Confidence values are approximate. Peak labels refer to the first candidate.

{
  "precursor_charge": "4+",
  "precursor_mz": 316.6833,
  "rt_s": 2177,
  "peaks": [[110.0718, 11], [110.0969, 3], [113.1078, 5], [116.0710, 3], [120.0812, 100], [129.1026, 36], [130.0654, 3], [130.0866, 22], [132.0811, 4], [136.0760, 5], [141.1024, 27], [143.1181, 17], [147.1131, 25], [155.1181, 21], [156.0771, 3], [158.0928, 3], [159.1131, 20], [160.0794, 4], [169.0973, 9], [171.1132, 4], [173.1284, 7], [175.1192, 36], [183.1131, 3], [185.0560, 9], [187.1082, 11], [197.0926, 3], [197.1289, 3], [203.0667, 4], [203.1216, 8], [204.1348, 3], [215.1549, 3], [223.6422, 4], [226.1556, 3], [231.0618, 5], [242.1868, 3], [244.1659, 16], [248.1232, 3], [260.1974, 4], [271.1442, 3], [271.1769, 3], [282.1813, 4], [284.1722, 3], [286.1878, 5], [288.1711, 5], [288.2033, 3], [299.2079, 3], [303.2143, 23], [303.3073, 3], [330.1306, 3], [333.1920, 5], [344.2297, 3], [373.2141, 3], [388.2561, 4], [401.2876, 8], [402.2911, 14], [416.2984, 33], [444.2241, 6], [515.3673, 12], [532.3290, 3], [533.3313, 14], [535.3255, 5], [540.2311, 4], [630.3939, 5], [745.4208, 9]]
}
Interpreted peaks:
175.1192  y_1 +R
303.2143  y_2 +K
416.2984  y_3 +I
515.3673  y_4 +V
630.3939  y_5 +D
745.4208  y_6 +D
373.2141  y_6++
333.1920  b_2 +FK[+57.0215]
158.0928  y_1-NH3
286.1878  y_2-NH3
330.1306  internal VDD
120.0812  imm. F
Peptide matches:
1. FK[+57.0215]SVDDVIKR [tentative, 45%]
2. [+57.0215]-FKSVDDVIKR [speculative, 30%]
These differ only in where the modification sits.
Neutral mass: 1262.704 Da

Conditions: The material is from Mus musculus. The sample: strain: C57BL/6J; material: isolated lung alveolar type 2 cells; genotype: wild type (WT/CreERT). The protein sample was treated with trypsin for digestion. Acquisition details: instrument Q Exactive HF, fragmentation HCD.